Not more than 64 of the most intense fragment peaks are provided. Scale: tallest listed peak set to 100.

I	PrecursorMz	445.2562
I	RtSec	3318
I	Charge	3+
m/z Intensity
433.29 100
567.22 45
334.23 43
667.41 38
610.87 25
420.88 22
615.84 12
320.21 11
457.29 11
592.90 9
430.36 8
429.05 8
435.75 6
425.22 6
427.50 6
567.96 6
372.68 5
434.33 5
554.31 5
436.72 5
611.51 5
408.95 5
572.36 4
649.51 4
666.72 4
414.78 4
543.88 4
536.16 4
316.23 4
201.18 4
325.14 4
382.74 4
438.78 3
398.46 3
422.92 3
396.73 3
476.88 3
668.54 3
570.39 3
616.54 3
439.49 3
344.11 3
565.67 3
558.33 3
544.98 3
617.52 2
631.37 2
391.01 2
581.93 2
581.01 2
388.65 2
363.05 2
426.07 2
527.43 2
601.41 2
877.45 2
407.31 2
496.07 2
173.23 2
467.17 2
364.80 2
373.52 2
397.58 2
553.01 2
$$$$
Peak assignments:
344.11  y2+
457.29  y3+
570.39  y4+
391.01  y6++
567.22  y9++
610.87  y10++
201.18  b2+
554.31  b5+
877.45  b8+
430.36  b8-H2O++
334.23  y5++ or b6++
667.41  y5+ or b6+
Peptide: LSTDHIPILYR[+6.0201]
Posterior probability: 0.99
Mods: a heavy SILAC label on R11
Calculated mass: 1332.7497 Da
Intensity explained: 38%
Cleavages seen: 6 of 10
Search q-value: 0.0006
From protein: Glutamine--fructose-6-phosphate aminotransferase [isomerizing] 1 (Gfpt1, P47856)
Location: 217-227
Organism: Mus musculus
Observed mass: 1332.747 Da
Order not shown by the fragments: T3-H5, I6-P7, Y10-R11

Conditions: This one is from Mus musculus. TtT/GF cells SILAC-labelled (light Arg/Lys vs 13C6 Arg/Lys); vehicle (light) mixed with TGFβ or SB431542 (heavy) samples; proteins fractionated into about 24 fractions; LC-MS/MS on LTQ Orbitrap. Experimental condition: strain: TtT/GF; material: cultured cells; silac mix: vehicle (light) and TGFβ (heavy); fraction: fraction 15. Digestion protease: trypsin. Mass spectrometer used: LTQ Orbitrap. MS2 resolution: low (0.5 m/z tolerance).